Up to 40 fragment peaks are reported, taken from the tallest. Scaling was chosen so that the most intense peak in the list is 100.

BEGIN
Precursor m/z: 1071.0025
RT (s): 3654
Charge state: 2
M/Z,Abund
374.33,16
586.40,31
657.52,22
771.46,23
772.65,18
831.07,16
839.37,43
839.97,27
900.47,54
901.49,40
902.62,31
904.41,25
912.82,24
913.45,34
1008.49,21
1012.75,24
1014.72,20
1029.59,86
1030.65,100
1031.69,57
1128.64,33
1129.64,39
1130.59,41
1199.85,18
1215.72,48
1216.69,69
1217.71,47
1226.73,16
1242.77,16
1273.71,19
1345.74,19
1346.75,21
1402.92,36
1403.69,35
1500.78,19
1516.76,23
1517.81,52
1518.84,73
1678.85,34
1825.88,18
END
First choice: FAVFC(+57.02)NGESVEEN(+0.98)ANVVVR
How sure: 40%
Close rivals: another sequence or form (60%)
Fragment annotation:
586.40,y_5
657.52,y_6
839.37,y_15++
912.82,y_16++
1012.75,b_9 or y_9-H2O
1030.65,y_9
1031.69,y_9 iso1
1129.64,y_10
1216.69,y_11
1217.71,y_11 iso1
1345.74,y_12
1402.92,y_13
1516.76,y_14

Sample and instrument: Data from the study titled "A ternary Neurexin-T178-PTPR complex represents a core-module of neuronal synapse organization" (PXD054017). Organisms in this study: Mus musculus and Rattus norvegicus. Digested with trypsin. Expect fragment mass errors of up to 0.5 m/z.